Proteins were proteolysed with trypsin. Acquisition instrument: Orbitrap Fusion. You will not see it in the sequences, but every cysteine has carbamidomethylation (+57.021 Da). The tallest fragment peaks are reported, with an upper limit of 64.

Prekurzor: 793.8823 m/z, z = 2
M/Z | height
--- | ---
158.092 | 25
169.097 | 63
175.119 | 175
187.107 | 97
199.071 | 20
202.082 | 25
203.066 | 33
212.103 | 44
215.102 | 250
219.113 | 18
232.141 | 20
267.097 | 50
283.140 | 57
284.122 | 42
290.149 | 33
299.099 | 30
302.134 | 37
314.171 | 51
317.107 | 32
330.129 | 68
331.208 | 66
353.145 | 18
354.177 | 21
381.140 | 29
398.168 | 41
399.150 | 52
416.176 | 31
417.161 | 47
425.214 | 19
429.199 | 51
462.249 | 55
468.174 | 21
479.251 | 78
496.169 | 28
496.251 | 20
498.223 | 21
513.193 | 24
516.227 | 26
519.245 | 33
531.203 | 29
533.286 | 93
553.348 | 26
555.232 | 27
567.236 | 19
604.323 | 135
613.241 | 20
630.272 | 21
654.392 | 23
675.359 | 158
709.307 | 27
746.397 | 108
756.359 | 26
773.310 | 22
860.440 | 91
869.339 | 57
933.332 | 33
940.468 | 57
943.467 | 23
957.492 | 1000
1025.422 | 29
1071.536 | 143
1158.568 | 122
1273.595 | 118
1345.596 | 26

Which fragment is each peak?
y(1)-NH3+ = 158.09 | y(1)+ = 175.12 | a(2)+ = 187.11 | int. SN = 202.08 | int. DS = 203.07 | int. NP = 212.10 | b(2)+ = 215.10 | int. PNA = 283.14 | int. VDS-H2O = 284.12 | int. DSN-H2O = 299.10 | int. VDS = 302.13 | b(3)+ = 314.17 | int. DSN = 317.11 | int. DVD = 330.13 | y(3)+ = 331.21 | int. PNAA = 354.18 | int. VDSN = 416.18 | int. DVDS = 417.16 | int. PNAAA = 425.21 | b(4)+ = 429.20 | y(4)+ = 462.25 | y(10)++ = 479.25 | int. PNAAAA = 496.25 | b(5)-H2O+ = 498.22 | b(5)+ = 516.23 | y(5)+ = 533.29 | y(6)+ = 604.32 | b(6)-NH3+ = 613.24 | b(6)+ = 630.27 | y(7)+ = 675.36 | y(8)+ = 746.40 | y(9)+ = 860.44 | y(10)-NH3+ = 940.47 | y(10)+ = 957.49 | y(11)+ = 1071.54 | y(12)+ = 1158.57 | y(13)+ = 1273.60

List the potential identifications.
VDVDSNPNAAAAMGVR
Conf.: 0.99
Also possible: none close

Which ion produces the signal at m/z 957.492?
m/z 957.492 is assigned as y(10)+, that is, the last 10 residues (PNAAAAMGVR), charge 1+.

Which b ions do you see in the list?
b2, b3, b4, b5 and b6.

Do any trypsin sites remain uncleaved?
No missed cleavages.

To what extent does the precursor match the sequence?
Calc. m/z 793.8832, error -1.1 ppm.